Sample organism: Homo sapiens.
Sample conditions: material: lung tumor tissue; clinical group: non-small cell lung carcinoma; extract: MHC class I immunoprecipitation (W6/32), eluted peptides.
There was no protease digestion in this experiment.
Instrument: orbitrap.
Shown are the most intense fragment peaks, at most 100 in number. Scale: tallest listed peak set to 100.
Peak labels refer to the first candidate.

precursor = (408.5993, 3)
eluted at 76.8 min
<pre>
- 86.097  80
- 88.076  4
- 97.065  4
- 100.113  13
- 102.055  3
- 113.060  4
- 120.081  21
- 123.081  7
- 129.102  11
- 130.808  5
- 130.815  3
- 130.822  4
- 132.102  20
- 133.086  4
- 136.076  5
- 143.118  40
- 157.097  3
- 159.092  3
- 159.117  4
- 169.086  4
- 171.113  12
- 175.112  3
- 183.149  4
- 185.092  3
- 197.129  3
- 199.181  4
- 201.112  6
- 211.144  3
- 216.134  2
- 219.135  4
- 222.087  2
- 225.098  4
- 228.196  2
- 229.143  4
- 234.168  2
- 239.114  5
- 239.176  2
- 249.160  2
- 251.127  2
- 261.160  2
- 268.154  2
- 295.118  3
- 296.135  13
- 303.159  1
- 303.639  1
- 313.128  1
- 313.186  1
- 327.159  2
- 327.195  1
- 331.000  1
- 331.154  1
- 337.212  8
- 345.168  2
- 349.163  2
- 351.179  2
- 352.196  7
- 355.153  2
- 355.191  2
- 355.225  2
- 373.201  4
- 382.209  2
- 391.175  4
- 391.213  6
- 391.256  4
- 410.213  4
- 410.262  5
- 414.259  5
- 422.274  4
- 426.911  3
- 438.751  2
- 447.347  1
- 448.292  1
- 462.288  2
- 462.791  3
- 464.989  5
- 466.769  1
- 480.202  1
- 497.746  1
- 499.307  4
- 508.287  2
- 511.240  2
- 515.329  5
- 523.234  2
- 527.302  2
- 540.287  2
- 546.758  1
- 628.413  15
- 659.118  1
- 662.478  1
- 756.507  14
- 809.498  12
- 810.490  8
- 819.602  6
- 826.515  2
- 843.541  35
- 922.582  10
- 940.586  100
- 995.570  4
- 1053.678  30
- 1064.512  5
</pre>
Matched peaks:
mz,ion
132.102,y1 +L
515.329,y4 +RIN
628.413,y5 +I
756.507,y6 +K
843.541,y7 +S
422.274,y7++
940.586,y8 +P
1053.678,y9 +L
171.113,b2 +GL
826.515,y7-NH3
922.582,y8-H2O
462.288,y8-NH3++
143.118,a2
157.097,int. PS-CO
183.149,int. LP-CO
185.092,int. PS
211.144,int. LP
216.134,int. SK
313.186,int. PSK
86.097,L/I immonium
Ranked matches:
1. GLLPSKIRINL | 99%
Modifications: none; Elemental formula: C56H102N16O14; Theoretical neutral mass: 1222.7761 Da; Protein match: Transcription factor E2F6 (E2F6, O75461); Location: 34-44; Organism: Homo sapiens; Observed mass: 1222.776 Da; Order not shown by the fragments: G1-L2, R8-N10